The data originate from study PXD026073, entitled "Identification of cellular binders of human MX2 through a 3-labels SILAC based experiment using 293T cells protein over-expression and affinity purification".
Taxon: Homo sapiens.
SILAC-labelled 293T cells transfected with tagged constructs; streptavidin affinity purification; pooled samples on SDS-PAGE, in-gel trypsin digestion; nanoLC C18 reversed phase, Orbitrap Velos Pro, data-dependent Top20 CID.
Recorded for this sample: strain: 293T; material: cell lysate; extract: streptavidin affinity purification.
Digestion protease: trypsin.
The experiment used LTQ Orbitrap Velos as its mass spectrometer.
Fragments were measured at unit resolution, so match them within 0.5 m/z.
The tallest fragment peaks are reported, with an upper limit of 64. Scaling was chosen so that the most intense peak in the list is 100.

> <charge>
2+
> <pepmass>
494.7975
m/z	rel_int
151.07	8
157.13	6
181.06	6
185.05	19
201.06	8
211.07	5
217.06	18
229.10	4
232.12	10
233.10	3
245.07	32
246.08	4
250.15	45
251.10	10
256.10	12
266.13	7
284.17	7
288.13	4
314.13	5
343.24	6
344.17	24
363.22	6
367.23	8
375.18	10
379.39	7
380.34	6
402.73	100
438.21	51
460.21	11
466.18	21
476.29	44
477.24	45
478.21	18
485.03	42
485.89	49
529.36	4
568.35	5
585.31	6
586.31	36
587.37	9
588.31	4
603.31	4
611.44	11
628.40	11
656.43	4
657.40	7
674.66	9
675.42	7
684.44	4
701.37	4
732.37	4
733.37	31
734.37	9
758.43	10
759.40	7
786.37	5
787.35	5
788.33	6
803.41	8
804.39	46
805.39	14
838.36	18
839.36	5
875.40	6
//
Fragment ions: 151.07 = y1 +K(+4); 288.13 = y2 +H; 529.36 = y4 +QL; 586.31 = y5 +G; 733.37 = y6 +F; 367.23 = y6^2; 804.39 = y7 +A; 402.73 = y7^2; 875.40 = y8 +A; 438.21 = y8^2; 185.05 = b2 +LA; 256.10 = b3 +A; 460.21 = b5 +FG; 701.37 = b7 +QL; 838.36 = b8 +H; 786.37 = y7-18; 157.13 = a2; 375.18 = a4; 485.89 = p-18^2; 587.37 = y5 isotope; 734.37 = y6 isotope; 805.39 = y7 isotope; 839.36 = b8 isotope
Putative peptide: LAAFGQLHK(+4) (0.99)
Error: +0.1 ppm
Precursor neutral mass: 987.580 Da
Residues whose order the peaks leave open: Q6-L7